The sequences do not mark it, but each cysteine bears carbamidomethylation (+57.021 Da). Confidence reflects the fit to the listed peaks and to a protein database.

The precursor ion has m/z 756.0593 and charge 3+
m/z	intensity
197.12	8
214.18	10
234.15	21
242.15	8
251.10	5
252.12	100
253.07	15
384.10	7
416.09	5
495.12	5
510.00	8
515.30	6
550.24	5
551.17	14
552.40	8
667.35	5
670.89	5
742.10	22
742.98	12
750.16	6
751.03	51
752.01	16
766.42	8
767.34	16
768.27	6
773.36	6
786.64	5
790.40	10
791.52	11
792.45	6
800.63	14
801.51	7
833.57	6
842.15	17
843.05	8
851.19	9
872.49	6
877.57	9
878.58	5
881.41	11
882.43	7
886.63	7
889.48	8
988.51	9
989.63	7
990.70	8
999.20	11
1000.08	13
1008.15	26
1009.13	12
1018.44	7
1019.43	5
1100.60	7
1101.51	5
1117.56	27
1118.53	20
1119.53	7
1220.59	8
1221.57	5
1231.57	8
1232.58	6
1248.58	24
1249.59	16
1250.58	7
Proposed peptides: {"QLVAR[Label:13C(6)15N(4)]PDVVEMHDVTAQDPK[Label:13C(6)15N(2)]": 0.99}
Modified residues: a heavy SILAC label on R5 and a heavy SILAC label on K20
Formula: C84[13C]12H158N22[15N]6O32S
Calculated monoisotopic mass: 2265.1542 Da
Share of listed intensity explained: 59%
Bond coverage: 12 of 19
Source protein: Splicing factor 3B subunit 2 (SF3B2, Q13435)
Protein positions: 467-486
Protein's organism: Homo sapiens
Measured neutral mass: 2265.156 Da
Stretches of unproven order: Q1-L2, V3-D7, Q17-D18, P19-K20
Assignments:
* 214.18 = a(2)
* 234.15 = y(2)-18
* 242.15 = b(2)
* 252.12 = y(2)
* 495.12 = y(4)
* 667.35 = y(6)
* 751.03 = b(13)(2+)
* 766.42 = y(7)
* 773.36 = b(7)-17
* 790.40 = b(7)
* 791.52 = b(14)-18(2+)
* 800.63 = b(14)(2+)
* 851.19 = b(15)(2+)
* 872.49 = b(8)-17
* 877.57 = b(16)-18(2+)
* 881.41 = y(8)
* 882.43 = y(8) 13C
* 886.63 = b(16)(2+)
* 889.48 = b(8)
* 988.51 = b(9)
* 1008.15 = b(18)(2+)
* 1018.44 = y(9)
* 1019.43 = y(9) 13C
* 1117.56 = b(10)
* 1118.53 = b(10) 13C
* 1231.57 = b(11)-17
* 1232.58 = b(11)-17 13C
* 1248.58 = b(11)
* 1249.59 = b(11) 13C

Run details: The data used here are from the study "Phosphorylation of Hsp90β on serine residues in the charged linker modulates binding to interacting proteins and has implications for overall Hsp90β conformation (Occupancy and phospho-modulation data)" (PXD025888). The sample comes from Homo sapiens. The instrument used was Orbitrap Fusion. Fragment tolerance: 0.5 m/z.